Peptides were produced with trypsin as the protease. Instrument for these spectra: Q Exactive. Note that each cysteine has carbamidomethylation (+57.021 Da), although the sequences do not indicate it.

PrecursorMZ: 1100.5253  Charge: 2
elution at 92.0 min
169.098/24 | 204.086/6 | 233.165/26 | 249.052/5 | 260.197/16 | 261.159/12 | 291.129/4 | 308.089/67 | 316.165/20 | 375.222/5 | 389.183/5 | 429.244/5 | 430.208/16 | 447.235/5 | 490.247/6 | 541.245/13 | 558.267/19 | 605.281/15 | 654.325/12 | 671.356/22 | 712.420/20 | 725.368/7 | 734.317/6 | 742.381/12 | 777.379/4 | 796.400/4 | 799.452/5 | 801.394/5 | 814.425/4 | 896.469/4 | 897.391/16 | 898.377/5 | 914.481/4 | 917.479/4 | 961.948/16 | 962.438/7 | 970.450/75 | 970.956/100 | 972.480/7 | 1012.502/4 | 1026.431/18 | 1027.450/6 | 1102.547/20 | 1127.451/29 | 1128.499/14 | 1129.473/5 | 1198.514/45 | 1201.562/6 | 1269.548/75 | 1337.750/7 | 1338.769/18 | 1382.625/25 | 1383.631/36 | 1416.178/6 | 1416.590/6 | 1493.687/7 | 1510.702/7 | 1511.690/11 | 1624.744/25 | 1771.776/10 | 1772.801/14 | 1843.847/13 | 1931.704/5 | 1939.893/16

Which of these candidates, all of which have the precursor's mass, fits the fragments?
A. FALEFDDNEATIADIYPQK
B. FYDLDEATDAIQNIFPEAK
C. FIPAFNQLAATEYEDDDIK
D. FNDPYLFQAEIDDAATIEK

C fits best. The b and y ions that match come to 0 for A, 1 for B, 18 for C and 0 for D.

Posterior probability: 0.99
Marked peaks: int(PA) = 169.098 | a2+ = 233.165 | y2+ = 260.197 | b2+ = 261.159 | int(PAF) = 316.165 | y3+ = 375.222 | b4+ = 429.244 | int(PAFN) = 430.208 | y4+ = 490.247 | int(PAFNQ) = 558.267 | y5+ = 605.281 | int(PAFNQL) = 671.356 | y6+ = 734.317 | b7-NH3+ = 801.394 | y7+ = 897.391 | b8-NH3+ = 914.481 | y17-NH3++ = 961.948 | y17++ = 970.450 | y17++ isotope = 970.956 | y8+ = 1026.431 | y9+ = 1127.451 | y10+ = 1198.514 | y11+ = 1269.548 | y12+ = 1382.625 | y12+ isotope = 1383.631 | y13-NH3+ = 1493.687 | y13+ = 1510.702 | y14+ = 1624.744 | y15+ = 1771.776 | y17+ = 1939.893